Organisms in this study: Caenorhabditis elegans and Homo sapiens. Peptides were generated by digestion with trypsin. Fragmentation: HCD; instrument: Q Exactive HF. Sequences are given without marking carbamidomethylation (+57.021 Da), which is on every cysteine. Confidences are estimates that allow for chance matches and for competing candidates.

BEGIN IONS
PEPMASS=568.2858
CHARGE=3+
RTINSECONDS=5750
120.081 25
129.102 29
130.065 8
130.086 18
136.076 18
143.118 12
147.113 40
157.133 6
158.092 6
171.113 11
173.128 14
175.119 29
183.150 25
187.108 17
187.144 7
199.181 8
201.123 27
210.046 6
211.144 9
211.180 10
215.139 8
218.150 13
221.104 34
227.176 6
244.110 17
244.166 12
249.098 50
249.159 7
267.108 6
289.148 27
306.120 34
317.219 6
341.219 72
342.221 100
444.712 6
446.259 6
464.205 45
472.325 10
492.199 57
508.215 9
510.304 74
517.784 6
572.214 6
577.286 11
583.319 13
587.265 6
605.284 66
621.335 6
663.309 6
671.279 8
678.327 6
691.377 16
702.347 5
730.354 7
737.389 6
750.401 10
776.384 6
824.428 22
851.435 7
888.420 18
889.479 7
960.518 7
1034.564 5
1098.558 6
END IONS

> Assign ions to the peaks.
147.113 = y1 +K; 218.150 = y2 +A; 317.219 = y3 +V; 446.259 = y4 +E; 583.319 = y5 +H; 730.354 = y6 +M(+15.99); 888.420 = y8 +SA; 444.712 = y8^2; 1098.558 = y10 +PI; 249.098 = b2 +(-17.03)-QH; 306.120 = b3 +G; 492.199 = b4 +W; 605.284 = b5 +L; 129.102 = y1-H2O; 130.086 = y1-NH3; 201.123 = y2-NH3; 737.389 = y7-CH4SO; 824.428 = y8-CH4SO; 1034.564 = y10-CH4SO; 587.265 = b5-H2O; 221.104 = a2; 464.205 = a4; 577.286 = a5; 510.304 = int(WLPI)

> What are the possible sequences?
(-17.03)-QHGWLPISAM(+15.99)HEVAK
ID confidence: 99%

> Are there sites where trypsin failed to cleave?
Missed cleavages: none.

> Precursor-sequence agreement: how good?
The error is +3.4 ppm relative to the theoretical m/z of 568.2838.